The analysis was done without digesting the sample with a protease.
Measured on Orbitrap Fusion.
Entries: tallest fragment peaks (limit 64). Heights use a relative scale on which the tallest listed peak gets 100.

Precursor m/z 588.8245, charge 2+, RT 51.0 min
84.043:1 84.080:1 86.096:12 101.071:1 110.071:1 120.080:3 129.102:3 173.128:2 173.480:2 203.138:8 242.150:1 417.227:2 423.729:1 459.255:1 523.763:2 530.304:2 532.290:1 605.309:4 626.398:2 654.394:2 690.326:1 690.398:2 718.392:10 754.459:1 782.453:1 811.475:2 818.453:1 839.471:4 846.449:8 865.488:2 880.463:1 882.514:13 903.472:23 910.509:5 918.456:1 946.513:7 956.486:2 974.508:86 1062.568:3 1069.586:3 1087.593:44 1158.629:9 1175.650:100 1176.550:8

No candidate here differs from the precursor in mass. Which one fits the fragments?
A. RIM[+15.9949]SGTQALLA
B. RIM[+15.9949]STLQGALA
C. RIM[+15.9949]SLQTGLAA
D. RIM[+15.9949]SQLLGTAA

B
Count the b and y ions that match: 4 for A, 10 for B, 5 for C and 2 for D.

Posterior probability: 99%
Assignments: 84.043 imm. Q-17 | 86.096 imm. L/I | 101.071 imm. Q | 203.138 y2 | 242.150 int LQ | 417.227 b3 | 423.729 b7^2+ | 459.255 y5 | 605.309 b5 | 654.394 b6-64 | 690.398 a6 | 718.392 b6 | 782.453 b7-64 | 818.453 a7 | 839.471 b8-64 | 846.449 b7 | 903.472 b8 | 910.509 b9-64 | 946.513 a9 | 974.508 b9 | 1069.586 b10-18 | 1087.593 b10